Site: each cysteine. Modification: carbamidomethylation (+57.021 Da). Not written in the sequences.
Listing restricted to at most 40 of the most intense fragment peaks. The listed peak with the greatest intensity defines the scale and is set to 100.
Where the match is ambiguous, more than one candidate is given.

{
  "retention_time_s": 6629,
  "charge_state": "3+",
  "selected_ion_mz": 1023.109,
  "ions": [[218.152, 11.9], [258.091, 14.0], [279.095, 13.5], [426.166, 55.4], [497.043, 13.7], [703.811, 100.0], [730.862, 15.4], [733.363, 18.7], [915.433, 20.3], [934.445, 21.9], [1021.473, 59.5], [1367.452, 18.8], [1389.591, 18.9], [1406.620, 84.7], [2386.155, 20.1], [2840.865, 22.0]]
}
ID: YDFYINVCGPVSMDPCQSNSGACQVAK
Certainty: high
Mods: only the fixed ones
Chemical formula: C129H195N35O44S4
Theoretical neutral mass: 3066.2980 Da
Matched intensity: 82%
Backbone bonds with an ion: 8 of 26
Protein match: Cation-independent mannose-6-phosphate receptor (Igf2r, Q07113)
Species: Mus musculus
Neutral mass: 3066.305 Da
Stretches of unproven order: Y1-D2, Y4-V7, C8-D14, P15-Q17, N19-S20, G21-V25, A26-K27
Annotated peaks: y2 = 218.152, int(PC) = 258.091, b2 = 279.095, b3 = 426.166, y13++ = 703.811, y7 = 733.363, b7 = 915.433, y9 = 934.445, y10 = 1021.473, y13-NH3 = 1389.591, y13 = 1406.620

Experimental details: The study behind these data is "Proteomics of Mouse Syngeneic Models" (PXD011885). Sample origin: Mus musculus. Sample details: strain: 4T1; tumor type: breast cancer; extract: membrane-enriched fraction. Digested with trypsin. Setup: Q Exactive, HCD.